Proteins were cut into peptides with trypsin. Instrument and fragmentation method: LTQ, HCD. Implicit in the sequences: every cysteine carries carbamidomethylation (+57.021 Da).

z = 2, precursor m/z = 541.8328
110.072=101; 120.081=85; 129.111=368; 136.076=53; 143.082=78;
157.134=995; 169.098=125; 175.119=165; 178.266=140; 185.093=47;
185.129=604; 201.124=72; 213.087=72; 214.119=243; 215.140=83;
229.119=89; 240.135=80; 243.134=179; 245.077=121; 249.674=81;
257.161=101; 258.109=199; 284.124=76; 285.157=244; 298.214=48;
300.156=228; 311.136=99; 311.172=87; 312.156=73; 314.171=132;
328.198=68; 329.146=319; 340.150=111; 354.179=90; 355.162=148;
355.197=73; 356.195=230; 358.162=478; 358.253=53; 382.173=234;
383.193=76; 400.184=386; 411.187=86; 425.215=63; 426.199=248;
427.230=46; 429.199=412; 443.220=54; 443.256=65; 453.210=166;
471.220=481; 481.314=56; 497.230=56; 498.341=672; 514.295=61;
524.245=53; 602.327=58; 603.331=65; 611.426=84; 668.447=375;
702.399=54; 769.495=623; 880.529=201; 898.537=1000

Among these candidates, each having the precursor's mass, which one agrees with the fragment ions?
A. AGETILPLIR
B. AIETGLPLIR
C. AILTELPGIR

Candidate B. b and y ions that find a matching peak: 4 for A, 8 for B and 4 for C.

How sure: confident
Fragment ions:
- a2, 157.134
- y1, 175.119
- b2, 185.129
- b3, 314.171
- y4-NH3, 481.314
- y4, 498.341
- y5, 611.426
- y6, 668.447
- y7, 769.495
- y8-H2O, 880.529
- y8, 898.537